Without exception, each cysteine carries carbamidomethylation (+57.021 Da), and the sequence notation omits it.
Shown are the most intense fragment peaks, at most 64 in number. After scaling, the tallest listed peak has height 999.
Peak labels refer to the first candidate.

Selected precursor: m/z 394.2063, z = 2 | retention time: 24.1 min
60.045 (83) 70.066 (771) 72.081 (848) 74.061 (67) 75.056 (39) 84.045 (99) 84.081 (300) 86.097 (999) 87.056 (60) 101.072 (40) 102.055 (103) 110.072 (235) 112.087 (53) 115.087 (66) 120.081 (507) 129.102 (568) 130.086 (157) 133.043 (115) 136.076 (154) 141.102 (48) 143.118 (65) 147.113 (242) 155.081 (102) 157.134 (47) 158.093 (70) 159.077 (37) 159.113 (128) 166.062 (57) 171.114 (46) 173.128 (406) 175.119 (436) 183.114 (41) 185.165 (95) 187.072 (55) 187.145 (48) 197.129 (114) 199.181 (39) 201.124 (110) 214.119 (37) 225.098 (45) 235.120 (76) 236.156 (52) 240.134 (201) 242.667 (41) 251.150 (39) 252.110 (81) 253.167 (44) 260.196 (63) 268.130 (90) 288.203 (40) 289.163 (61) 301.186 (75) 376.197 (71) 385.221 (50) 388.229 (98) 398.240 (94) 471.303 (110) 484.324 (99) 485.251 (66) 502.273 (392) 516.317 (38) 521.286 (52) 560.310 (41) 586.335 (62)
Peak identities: 60.045: immonium S; 72.081: immonium V; 87.056: immonium N; 112.087: immonium R-NH3; 158.093: y1-NH3; 159.077: a2; 175.119: y1; 187.072: b2; 268.130: b3-H2O; 289.163: y2; 388.229: y3; 485.251: y4-NH3; 502.273: y4
Candidates, best first:
1) (+42.01)-GSVNVNR, probability 99%
Elemental formula: C31H54N12O12
Calculated monoisotopic mass: 786.3984 Da
Share of listed intensity explained: 25%
Bond coverage: 5 of 6
Protein: Eukaryotic translation initiation factor 5 (A0A7M7QHD9)
Position in protein: 2-8
Residues the ladder does not order: G1-S2

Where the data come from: The sample material stems from Nasonia vitripennis. Protease for the digest: trypsin. Instrument | Q Exactive HF.